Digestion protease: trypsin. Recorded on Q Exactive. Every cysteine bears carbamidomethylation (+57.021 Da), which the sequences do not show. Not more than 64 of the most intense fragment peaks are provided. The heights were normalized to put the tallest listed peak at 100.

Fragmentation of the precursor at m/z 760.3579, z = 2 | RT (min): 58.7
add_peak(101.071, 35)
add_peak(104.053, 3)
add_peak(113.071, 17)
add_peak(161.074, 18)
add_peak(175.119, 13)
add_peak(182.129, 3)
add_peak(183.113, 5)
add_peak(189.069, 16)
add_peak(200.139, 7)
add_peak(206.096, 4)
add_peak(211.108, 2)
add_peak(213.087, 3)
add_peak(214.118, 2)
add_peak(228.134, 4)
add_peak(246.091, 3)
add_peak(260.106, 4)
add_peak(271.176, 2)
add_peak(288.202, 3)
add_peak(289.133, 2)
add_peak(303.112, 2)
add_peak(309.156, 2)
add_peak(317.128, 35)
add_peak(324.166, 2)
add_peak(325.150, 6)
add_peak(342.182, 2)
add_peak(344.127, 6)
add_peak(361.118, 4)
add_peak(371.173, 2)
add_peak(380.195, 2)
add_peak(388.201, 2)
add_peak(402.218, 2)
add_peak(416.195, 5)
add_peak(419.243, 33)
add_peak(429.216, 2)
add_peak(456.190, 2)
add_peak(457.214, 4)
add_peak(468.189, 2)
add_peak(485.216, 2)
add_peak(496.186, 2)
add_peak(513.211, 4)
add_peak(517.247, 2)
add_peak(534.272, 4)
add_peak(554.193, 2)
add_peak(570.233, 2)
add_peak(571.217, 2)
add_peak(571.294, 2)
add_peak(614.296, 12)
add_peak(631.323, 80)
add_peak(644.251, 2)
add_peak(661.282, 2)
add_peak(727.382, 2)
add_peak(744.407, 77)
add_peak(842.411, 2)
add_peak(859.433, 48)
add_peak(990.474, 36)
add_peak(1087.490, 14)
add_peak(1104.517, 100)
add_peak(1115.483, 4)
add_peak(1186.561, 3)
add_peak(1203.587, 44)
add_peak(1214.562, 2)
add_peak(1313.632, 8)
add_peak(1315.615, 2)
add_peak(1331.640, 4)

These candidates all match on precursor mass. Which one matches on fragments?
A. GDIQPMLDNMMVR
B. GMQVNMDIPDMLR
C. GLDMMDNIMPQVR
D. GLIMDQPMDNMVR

Select B (GMQVNMDIPDMLR).

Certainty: firm
Interpreted peaks:
175.119 → y1
288.202 → y2
419.243 → y3
534.272 → y4
631.323 → y5
744.407 → y6
859.433 → y7
990.474 → y8
1104.517 → y9
1203.587 → y10
1331.640 → y11
189.069 → b2
317.128 → b3
416.195 → b4
661.282 → b6
271.176 → y2-NH3
402.218 → y3-NH3
517.247 → y4-NH3
614.296 → y5-NH3
727.382 → y6-NH3
842.411 → y7-NH3
1087.490 → y9-NH3
1186.561 → y10-NH3
1313.632 → y11-H2O
513.211 → b5-NH3
644.251 → b6-NH3
161.074 → a2
289.133 → a3
388.201 → a4
200.139 → int QV-CO
213.087 → int PD
214.118 → int VN
228.134 → int QV
246.091 → int NM
260.106 → int MQ
344.127 → int PDM
361.118 → int NMD
457.214 → int MDIP
101.071 → imm. Q
104.053 → imm. M